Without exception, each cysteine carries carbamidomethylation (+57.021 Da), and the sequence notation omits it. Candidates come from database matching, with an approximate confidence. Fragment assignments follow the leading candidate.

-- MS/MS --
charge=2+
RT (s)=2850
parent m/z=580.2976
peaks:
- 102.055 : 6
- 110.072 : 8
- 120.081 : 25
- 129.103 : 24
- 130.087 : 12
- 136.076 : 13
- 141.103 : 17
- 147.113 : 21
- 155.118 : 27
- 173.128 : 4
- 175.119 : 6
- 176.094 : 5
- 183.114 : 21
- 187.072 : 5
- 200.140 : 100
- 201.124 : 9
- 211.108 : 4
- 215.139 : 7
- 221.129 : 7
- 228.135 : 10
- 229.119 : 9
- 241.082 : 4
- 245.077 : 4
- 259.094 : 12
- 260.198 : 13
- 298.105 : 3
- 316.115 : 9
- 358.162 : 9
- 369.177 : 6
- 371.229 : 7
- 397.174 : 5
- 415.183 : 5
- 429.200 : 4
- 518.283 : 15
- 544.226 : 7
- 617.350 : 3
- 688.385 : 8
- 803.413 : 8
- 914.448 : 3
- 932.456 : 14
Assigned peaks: 200.140 (a2), 129.103 (y1-H2O), 147.113 (y1), 518.283 (y4), 932.456 (y8), 260.198 (y2), 259.094 (int EE), 130.087 (y1-NH3), 228.135 (b2), 358.162 (int IED), 316.115 (int EDA), 201.124 (int VE-CO), 229.119 (int VE), 803.413 (y7), 688.385 (y6), 371.229 (y3-H2O), 102.055 (immonium E), 187.072 (int DA), 415.183 (int EDAV), 245.077 (int ED), 211.108 (b2-NH3), 241.082 (int EE-H2O), 429.200 (int IEDA), 617.350 (y5), 914.448 (y8-H2O), 298.105 (int EDA-H2O)
Suggested sequence: NIEDAVEEIK
Confidence in the match: 99%
Calculated monoisotopic mass: 1158.5768 Da
Precursor mass error: +3.3 ppm
Matched intensity: 67%
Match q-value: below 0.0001

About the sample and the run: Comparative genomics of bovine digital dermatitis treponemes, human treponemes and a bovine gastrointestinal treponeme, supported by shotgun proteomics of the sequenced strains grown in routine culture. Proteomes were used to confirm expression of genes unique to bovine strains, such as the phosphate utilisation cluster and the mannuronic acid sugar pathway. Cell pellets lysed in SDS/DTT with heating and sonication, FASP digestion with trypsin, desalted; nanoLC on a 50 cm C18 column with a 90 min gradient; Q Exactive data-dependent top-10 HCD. Conditions of this sample: material: cell pellet. Cleavage enzyme: trypsin. Measured on Q Exactive.